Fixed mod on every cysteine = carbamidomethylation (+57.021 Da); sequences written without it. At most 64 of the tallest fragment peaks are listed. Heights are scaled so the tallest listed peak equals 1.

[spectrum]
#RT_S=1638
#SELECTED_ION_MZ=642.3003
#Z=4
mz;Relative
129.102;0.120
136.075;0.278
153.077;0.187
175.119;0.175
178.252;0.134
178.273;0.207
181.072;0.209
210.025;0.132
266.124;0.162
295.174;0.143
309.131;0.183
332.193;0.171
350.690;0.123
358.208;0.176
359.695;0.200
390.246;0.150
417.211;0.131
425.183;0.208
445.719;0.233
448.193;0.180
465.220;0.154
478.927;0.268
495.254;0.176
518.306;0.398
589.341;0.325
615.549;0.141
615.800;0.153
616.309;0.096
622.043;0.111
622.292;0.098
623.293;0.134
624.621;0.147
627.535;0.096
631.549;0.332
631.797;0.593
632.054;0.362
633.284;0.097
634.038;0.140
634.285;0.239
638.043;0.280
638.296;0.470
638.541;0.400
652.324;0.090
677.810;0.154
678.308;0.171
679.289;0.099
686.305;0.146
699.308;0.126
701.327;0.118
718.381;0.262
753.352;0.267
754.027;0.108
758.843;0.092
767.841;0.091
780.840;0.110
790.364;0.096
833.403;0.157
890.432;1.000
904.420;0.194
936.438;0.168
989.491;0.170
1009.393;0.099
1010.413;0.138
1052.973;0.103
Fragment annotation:
| m/z | ion |
|---|---|
| 175.119 | y1 +R |
| 390.246 | y3 +SK |
| 518.306 | y4 +Q |
| 589.341 | y5 +A |
| 295.174 | y5^2 |
| 718.381 | y6 +E |
| 359.695 | y6^2 |
| 833.403 | y7 +D |
| 417.211 | y7^2 |
| 890.432 | y8 +G |
| 445.719 | y8^2 |
| 989.491 | y9 +V |
| 495.254 | y9^2 |
| 677.810 | y12^2 +DSY |
| 936.438 | y17^2 |
| 624.621 | y17^3 |
| 701.327 | y19^3 +MV |
| 753.352 | y21^3 +GV |
| 181.072 | b1 +(carb)-H |
| 309.131 | b2 +Q |
| 465.220 | b4 +GV |
| 350.690 | y6-H2O^2 |
| 448.193 | b4-NH3 |
| 678.308 | b6-NH3 |
| 699.308 | b13-NH3^2 |
| 780.840 | b14-NH3^2 |
| 153.077 | a1 |
| 638.043 | p-NH3^4 |
| 136.075 | Imm-Y |
| 638.296 | p-NH3^4 13C |
| 638.541 | p-NH3^4 13C2 |
Top hit: (carb)-HQGVMVGM(ox)GQKDSYVGDEAQSKR
ID confidence: 0.75
Other candidates: (carb)-HQGVM(ox)VGMGQKDSYVGDEAQSKR 0.15
Precursor neutral mass: 2565.172 Da

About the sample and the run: This one is from Mus musculus. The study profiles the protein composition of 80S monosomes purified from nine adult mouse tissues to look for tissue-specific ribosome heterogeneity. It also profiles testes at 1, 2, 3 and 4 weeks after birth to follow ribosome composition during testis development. The sample: material: brain; time: adult; extract: 80S ribosome (monosome) proteins. Cleaved with trypsin. These are HCD spectra acquired on Orbitrap Fusion Lumos.